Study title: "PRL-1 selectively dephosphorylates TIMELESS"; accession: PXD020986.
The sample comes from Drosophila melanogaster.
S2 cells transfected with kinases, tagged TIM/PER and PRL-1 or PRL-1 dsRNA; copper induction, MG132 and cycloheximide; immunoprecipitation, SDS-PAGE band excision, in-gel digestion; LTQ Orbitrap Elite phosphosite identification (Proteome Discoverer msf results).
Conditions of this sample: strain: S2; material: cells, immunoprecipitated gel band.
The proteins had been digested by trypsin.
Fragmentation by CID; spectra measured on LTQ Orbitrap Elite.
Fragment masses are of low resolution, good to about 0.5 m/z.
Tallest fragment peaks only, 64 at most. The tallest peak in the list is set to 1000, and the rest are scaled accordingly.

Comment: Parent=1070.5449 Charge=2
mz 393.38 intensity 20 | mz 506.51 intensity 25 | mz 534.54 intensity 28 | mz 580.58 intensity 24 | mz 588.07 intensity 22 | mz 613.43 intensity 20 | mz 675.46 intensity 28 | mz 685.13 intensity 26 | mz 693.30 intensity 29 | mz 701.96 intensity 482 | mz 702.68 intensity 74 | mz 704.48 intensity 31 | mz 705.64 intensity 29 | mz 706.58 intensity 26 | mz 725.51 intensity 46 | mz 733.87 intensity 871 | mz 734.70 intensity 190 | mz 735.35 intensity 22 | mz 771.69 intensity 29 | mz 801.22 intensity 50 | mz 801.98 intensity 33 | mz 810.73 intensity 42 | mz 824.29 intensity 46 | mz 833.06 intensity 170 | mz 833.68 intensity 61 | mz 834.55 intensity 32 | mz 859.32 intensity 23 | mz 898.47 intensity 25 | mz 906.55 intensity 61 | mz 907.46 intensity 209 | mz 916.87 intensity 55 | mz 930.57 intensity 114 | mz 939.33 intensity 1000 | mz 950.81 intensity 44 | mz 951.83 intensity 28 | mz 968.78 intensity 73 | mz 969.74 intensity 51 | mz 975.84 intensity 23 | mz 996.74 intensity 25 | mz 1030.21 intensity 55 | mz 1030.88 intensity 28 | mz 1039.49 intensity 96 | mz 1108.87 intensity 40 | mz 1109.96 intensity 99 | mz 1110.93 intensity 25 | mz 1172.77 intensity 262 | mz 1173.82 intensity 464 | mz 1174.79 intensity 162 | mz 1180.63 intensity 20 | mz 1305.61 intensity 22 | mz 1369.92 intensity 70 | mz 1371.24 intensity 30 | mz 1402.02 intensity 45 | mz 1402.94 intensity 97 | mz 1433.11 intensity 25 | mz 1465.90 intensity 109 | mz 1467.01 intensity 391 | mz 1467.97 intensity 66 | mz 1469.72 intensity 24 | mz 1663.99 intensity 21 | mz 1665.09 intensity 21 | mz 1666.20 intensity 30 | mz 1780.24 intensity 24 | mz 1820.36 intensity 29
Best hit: YTPDPTPPVPNWLQLVM[+15.9949]R [80%]
Neutral mass: 2139.075 Da
Peak annotations: 534.54 (y4) | 1172.77 (y9) | 685.13 (y11^2+) | 1465.90 (y12) | 733.87 (y12^2+) | 1663.99 (y14) | 675.46 (b6) | 968.78 (b9) | 969.74 (b9 13C) | 1665.09 (y14 13C)